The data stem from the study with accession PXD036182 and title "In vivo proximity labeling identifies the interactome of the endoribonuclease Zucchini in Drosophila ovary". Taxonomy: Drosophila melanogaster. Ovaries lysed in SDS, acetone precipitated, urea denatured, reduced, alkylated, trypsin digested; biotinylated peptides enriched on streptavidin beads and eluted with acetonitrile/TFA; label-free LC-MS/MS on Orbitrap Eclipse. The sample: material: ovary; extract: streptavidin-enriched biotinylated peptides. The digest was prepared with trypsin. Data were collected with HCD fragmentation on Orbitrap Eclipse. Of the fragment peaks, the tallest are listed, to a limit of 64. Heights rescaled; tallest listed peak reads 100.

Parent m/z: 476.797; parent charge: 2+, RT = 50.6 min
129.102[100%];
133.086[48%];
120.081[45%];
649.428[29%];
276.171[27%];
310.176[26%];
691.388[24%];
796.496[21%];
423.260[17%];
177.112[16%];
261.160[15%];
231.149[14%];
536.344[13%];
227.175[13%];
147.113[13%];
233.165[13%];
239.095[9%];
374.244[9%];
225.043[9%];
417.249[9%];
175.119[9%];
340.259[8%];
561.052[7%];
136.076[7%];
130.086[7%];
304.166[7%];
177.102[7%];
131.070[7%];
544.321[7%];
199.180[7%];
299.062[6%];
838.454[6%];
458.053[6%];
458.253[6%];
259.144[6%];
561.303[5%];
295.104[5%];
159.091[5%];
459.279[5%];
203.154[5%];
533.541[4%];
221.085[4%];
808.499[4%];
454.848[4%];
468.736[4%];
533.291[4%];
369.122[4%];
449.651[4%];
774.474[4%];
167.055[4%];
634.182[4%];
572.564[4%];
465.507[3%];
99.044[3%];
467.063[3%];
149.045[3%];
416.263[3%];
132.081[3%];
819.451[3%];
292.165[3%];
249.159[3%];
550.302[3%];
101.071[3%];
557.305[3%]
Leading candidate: [Carbamidomethyl]-VFLILYK
Estimated confidence: 85%
Lower-ranked matches: anything else (confidence 15%)
Modifications: carbamidomethylation on the N-terminus
Chemical formula: C49H77N9O10
Matched intensity: 57%
Cleavages seen: 6 of 6
Protein's organism: Drosophila melanogaster
Peak annotations:
129.102 → a1
120.081 → imm(F)
649.428 → y5
276.171 → a2
310.176 → y2
796.496 → y6
423.260 → y3
261.160 → internal FL
536.344 → y4
227.175 → internal LI
147.113 → y1
233.165 → internal FL-CO
374.244 → internal FLI
417.249 → b3
340.259 → internal LIL
136.076 → imm(Y)
130.086 → y1-NH3
304.166 → b2
199.180 → internal LI-CO
292.165 → y2-H2O